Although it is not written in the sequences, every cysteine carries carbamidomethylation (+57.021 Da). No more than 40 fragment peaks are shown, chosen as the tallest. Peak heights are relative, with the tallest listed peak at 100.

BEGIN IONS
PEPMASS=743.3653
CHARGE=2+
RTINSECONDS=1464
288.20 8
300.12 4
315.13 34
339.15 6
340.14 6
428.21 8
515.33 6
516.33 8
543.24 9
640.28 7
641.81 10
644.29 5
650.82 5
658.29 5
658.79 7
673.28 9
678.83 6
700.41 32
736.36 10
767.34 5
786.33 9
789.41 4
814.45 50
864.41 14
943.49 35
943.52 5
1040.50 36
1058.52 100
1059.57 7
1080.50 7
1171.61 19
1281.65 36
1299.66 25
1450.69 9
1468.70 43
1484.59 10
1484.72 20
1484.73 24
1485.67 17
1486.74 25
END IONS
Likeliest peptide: GEQLDENGQNLIR (confidence 0.99)
Chemical formula: C60H100N20O24 | Monoisotopic mass: 1484.7219 Da | Mass error: -4.0 ppm | Backbone bonds with an ion: 8 of 12 | Protein's organism: Escherichia coli | Neutral mass: 1484.716 Da | Specificity: one end was not made by the enzyme | Residues whose order the peaks leave open: G1-E2, G8-Q9, N10-L11, I12-R13
Annotated peaks: 288.20 (y2); 315.13 (b3); 428.21 (b4); 515.33 (y4); 543.24 (b5); 700.41 (y6); 786.33 (b7); 814.45 (y7); 943.49 (y8); 1058.52 (y9); 1171.61 (y10); 1281.65 (y11-H2O); 1299.66 (y11)

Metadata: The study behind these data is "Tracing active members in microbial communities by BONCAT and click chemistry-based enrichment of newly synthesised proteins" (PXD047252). Species listed for the study: Saccharomyces cerevisiae and Escherichia coli str. K-12 substr. W3110. The proteins were cleaved with trypsin. Measured on Bruker Daltonics timsTOF series.